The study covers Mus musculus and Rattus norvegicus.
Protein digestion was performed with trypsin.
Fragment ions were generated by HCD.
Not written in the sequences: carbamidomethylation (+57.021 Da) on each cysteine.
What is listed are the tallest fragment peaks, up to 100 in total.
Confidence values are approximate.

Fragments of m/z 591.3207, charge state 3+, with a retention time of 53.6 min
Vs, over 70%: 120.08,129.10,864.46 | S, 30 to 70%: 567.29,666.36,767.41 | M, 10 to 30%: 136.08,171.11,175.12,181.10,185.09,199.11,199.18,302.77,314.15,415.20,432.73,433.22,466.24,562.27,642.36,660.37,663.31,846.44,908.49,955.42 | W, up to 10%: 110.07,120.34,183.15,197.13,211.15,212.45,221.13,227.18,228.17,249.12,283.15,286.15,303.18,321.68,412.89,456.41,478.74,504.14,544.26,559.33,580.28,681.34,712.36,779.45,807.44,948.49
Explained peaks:
- y1, 175.12
- y2, 303.18
- y3, 466.24
- y4, 567.29
- y5, 666.36
- y6, 767.41
- y7, 864.46
- y7++, 432.73
- b2, 228.17
- b5, 559.33
- b6, 660.37
- b7, 807.44
- b8, 908.49
- y2-NH3, 286.15
- y7-H2O, 846.44
- b2-NH3, 211.15
- b6-H2O, 642.36
- b6-H2O++, 321.68
- a7, 779.45
- internal TP-CO, 171.11
- internal TP-H2O, 181.10
- internal PS, 185.09
- internal VP, 197.13
- internal TP, 199.11
- internal FT-CO, 221.13
- internal FT, 249.12
- internal PSFTF, 580.28
- imm F, 120.08
- imm Y, 136.08
Putative peptide: KVPSFTFTPTVTYQR - 0.99
Mods: none | Explained intensity: 68% | Backbone bonds with an ion: 11 of 14 | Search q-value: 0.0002 | Measured neutral mass: 1770.940 Da